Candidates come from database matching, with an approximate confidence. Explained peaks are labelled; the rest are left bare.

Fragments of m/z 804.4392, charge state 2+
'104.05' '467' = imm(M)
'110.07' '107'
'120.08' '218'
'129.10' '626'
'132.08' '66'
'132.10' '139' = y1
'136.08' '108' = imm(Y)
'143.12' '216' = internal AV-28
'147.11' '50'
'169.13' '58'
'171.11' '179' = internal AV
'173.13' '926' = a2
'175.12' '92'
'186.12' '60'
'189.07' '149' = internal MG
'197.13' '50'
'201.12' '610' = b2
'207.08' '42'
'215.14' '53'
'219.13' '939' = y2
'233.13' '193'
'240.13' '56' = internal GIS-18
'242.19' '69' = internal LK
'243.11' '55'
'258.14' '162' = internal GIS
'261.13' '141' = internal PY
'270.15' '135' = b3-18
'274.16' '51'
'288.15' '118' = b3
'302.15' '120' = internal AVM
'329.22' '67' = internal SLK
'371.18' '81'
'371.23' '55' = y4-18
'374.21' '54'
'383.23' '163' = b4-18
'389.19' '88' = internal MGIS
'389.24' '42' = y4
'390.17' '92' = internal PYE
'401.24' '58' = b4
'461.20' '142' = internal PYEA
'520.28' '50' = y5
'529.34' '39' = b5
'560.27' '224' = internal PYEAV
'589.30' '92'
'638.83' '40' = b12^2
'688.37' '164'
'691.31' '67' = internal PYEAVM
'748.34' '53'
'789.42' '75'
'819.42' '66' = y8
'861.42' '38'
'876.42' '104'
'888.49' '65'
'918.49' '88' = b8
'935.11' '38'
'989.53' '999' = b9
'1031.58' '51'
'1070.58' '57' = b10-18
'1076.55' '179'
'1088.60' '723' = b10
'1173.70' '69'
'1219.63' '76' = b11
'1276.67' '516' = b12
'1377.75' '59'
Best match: SISLKPYEAVMGISI
Est. probability: 0.99
PTMs: none
Calculated monoisotopic mass: 1606.8640 Da
Bond coverage: 12 of 14
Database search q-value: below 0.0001
Organism: Bacillus subtilis
Stretches of unproven order: S1-I2, P6-Y7

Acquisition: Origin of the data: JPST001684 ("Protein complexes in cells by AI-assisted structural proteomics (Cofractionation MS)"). Biological source: Bacillus subtilis subsp. subtilis str. 168. Conditions of this sample: strain: 168. The proteins underwent trypsin digestion. Tandem mass spectra were obtained on Q Exactive.